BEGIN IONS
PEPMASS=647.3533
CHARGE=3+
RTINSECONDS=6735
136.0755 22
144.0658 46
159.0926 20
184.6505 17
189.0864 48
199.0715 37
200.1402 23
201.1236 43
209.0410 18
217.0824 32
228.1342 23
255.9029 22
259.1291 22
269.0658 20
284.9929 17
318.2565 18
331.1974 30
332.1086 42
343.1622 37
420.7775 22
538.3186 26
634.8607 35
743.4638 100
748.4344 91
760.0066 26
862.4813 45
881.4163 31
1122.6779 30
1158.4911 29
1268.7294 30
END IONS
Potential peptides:
* DTDINIFSYKPTLLTAK: 90%
Formula: C89H142N20O28 | Theoretical neutral mass: 1939.0302 Da | Precursor error: +4.0 ppm | Explained intensity: 61% | Backbone bonds with an ion: 5 of 16 | Protein match: Cap-specific mRNA (nucleoside-2'-O-)-methyltransferase 1 (Cmtr1, Q9DBC3) | Protein positions: 563-579 | Residues the ladder does not order: D1-T2, N5-I6, F7-K10, P11-K17
Peaks accounted for: Imm-Y = 136.08 | a2 = 189.09 | b2-H2O = 199.07 | y2-H2O = 200.14 | y2-NH3 = 201.12 | b2 = 217.08 | internal IN = 228.13 | b3 = 332.11 | internal DIN = 343.16 | y11++ = 634.86 | y7 = 743.46 | y13++ = 748.43 | y15++ = 862.48 | y11 = 1268.73

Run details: Species of origin: Mus musculus. Sample conditions: strain: MC38; tumor type: colorectal cancer; extract: membrane-enriched fraction. Digest: trypsin. Peptides were fragmented with HCD and the spectra were recorded on Q Exactive.